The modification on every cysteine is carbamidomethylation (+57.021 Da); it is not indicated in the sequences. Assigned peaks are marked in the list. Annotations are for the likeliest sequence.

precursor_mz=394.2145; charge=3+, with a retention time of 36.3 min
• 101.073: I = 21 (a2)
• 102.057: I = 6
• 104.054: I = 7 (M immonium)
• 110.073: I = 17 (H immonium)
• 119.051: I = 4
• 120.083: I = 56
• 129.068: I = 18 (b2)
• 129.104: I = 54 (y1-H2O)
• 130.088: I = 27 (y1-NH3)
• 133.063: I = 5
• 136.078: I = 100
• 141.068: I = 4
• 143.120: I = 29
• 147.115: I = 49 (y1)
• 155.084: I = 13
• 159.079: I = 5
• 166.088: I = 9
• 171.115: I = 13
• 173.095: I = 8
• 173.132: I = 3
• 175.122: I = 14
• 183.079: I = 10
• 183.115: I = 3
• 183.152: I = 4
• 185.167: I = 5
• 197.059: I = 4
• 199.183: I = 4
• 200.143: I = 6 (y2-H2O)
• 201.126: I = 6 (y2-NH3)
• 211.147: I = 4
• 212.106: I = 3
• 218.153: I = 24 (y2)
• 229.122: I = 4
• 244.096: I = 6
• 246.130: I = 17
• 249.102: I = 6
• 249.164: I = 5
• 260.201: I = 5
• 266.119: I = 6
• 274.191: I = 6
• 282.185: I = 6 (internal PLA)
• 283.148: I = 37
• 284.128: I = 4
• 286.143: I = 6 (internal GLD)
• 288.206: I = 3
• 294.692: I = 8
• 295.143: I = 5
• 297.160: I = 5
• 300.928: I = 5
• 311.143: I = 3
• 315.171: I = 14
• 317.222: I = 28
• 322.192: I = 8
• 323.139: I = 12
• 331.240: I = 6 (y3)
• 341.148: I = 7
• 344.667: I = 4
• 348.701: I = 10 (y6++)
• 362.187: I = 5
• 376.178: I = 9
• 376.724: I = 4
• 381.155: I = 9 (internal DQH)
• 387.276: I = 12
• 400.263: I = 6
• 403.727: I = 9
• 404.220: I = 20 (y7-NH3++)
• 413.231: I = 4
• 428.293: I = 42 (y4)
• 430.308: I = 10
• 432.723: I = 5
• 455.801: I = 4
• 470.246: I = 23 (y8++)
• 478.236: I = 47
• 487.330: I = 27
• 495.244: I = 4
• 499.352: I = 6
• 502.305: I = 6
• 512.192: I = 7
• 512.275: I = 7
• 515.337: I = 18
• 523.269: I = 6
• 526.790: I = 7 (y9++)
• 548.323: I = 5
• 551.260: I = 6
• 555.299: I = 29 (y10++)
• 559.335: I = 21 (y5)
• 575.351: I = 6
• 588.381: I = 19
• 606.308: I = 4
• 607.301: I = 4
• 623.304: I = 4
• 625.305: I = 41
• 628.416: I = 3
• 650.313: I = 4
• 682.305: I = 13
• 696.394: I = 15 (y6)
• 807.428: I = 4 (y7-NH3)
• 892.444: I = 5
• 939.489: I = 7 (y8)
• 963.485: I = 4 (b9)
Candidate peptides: {"AGLDQHMPLAK": "firm, 99%"}
Formula: C51H85N15O15S
Matched intensity: 35%
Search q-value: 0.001
Protein's organism: Carnobacterium maltaromaticum
Observed mass: 1179.622 Da
Peptide ends: one end was not made by the enzyme

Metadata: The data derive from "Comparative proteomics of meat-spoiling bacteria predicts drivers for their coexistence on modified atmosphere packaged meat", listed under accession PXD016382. Proteolysis: trypsin. Acquisition: HCD on Q Exactive HF-X.